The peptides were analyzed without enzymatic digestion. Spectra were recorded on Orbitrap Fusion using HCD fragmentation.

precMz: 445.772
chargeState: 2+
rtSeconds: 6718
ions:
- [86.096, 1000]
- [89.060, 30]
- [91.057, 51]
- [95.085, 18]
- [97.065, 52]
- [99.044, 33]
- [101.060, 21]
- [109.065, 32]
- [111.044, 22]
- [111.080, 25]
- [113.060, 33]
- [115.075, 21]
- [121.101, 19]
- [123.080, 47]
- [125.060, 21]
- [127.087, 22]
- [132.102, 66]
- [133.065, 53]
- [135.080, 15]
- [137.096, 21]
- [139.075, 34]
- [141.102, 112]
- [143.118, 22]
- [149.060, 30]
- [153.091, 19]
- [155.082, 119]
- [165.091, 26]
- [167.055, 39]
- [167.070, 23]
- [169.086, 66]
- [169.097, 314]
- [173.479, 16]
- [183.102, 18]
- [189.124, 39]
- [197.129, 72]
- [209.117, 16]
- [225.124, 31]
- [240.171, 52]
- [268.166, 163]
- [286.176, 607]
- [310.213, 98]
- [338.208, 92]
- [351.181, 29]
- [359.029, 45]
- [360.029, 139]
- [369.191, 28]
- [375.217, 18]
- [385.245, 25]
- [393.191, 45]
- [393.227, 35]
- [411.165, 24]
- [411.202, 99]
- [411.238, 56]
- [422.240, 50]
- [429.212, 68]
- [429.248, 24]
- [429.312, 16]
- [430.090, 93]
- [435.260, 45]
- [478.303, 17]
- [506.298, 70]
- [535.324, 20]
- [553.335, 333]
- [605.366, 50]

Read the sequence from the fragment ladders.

Precursor neutral mass is 889.529 Da (m/z 445.772, charge state 2+).

y-ion series, C-terminus onward, starting at 19.018 (water plus a proton):
y1 132.102: +113.084 = L/I
y2 189.124: +57.022 = G
y3 286.176: +97.052 = P
y4 385.245: +99.069 = V
y6 553.335: +168.090 = a gap (could be A + P, in either order)
How far from the last y ion to MH+? 337.20 = a stretch that the mass alone does not identify

b ions in order from the N-terminus, measured from a proton (1.007):
b 225.124: +224.117 = a stretch that the mass alone does not identify
b 338.208: +113.084 = L/I
b 435.260: +97.052 = P
b 506.298: +71.038 = A
b 605.366: +99.068 = V
Whole peptide (MH+, less water) minus the last b ion: 267.16 = a stretch that the mass alone does not identify

From these steps alone: <224.117>LPAVPGL. L = Leu or Ile.

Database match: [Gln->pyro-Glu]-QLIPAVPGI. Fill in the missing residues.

224.117: [Gln->pyro-Glu]-QL, 224.116 by calculation
Its calculated mass is 889.527 Da, and the precursor gives 889.529.

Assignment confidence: 0.99
Peak labels:
86.096	imm. L/I
286.176	y3
553.335	y6
169.097	int PA
268.166	y3-H2O
155.082	int PG
141.102	int PA-CO
310.213	a3
338.208	b3
197.129	a2
506.298	b5
132.102	y1
605.366	b6
422.240	int PAVPG
435.260	b4
189.124	y2
225.124	b2
385.245	y4
127.087	int PG-CO
478.303	a5